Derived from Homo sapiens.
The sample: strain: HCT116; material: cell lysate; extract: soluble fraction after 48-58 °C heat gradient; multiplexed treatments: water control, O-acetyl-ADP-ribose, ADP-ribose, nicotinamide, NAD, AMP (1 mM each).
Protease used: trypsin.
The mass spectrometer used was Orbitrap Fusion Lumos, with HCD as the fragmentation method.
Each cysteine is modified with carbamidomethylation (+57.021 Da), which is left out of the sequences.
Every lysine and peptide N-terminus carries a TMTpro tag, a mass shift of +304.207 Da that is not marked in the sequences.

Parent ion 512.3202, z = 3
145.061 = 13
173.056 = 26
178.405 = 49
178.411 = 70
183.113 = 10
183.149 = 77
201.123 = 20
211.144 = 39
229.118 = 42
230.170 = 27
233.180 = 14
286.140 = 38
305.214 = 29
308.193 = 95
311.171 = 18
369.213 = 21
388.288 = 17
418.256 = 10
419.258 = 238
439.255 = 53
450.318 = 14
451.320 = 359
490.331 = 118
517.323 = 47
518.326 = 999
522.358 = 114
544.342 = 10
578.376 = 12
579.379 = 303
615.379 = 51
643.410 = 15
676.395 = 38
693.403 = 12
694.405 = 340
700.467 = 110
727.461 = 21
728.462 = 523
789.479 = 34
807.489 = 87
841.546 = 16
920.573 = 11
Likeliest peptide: NVPIIDGAK
Posterior probability: 0.99
Explained intensity: 89%; Cleavages seen: 8 of 8; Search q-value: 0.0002; Protein match: A-kinase anchor protein 12 (AKAP12, Q02952); Protein positions: 1379-1387; Precursor neutral mass: 1533.939 Da; Termini: one end was not made by the enzyme
Ions assigned: {"145.061": "int. DG-CO", "173.056": "int. DG", "183.149": "int. PI-CO", "201.123": "int. ID-CO", "211.144": "int. PI", "229.118": "int. ID", "286.140": "int. IDG", "305.214": "tag ion", "419.258": "b(1)", "439.255": "int. PIID", "451.320": "y(1)", "490.331": "a(2)", "518.326": "b(2)", "522.358": "y(2)", "579.379": "y(3)", "615.379": "b(3)", "676.395": "y(4)-H2O", "694.405": "y(4)", "700.467": "a(4)", "728.462": "b(4)", "789.479": "y(5)-H2O", "807.489": "y(5)", "841.546": "b(5)", "920.573": "y(6)"}